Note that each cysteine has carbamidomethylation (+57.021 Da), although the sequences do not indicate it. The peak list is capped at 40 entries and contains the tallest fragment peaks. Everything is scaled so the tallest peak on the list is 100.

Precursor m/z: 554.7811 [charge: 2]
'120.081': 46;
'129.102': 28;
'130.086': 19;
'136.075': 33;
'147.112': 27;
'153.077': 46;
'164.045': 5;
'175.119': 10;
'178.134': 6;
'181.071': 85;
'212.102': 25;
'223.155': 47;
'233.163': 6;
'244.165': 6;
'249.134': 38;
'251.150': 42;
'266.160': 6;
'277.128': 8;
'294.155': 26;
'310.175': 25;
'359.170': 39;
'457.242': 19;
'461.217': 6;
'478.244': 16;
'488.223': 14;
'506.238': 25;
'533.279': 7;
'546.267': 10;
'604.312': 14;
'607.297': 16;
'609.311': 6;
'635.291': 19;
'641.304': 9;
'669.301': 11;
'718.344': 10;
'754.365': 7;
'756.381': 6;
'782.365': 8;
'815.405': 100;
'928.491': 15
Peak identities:
| m/z | ion |
|---|---|
| 120.081 | immonium F |
| 129.102 | y1-H2O+ |
| 130.086 | y1-NH3+ |
| 136.075 | immonium Y |
| 147.112 | y1+ |
| 153.077 | a1+ |
| 181.071 | b1+ |
| 212.102 | int(PN) |
| 266.160 | a2+ |
| 294.155 | b2+ |
| 310.175 | y2+ |
| 359.170 | int(PNF) |
| 457.242 | y3+ |
| 488.223 | b4-NH3+ |
| 506.238 | int(PNFF) |
| 546.267 | prec-NH3++ |
| 604.312 | y4+ |
| 635.291 | b5-NH3+ |
| 669.301 | int(PNFFY) |
| 782.365 | b6-NH3+ |
| 815.405 | y6+ |
| 928.491 | y7+ |
Ranking:
1. (carb)-HLPNFFYK: almost certain, 99%
Modified residues: carbamylation on the N-terminus
Calculated mass: 1107.5502 Da
Mass error: -2.3 ppm
Share of listed intensity explained: 72%
Cleavages seen: 6 of 7
From protein: tRNA (guanine-N(7)-)-methyltransferase (METTL1, Q9UBP6)
Protein positions: 144-151
Organism: Homo sapiens

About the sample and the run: The analysed material came from Homo sapiens. The sample: run type: fraction series; strain: HEK293; material: cells; dose: 1 mg peptide; fraction: 06. The protease used was trypsin. Note that fragmentation was by HCD.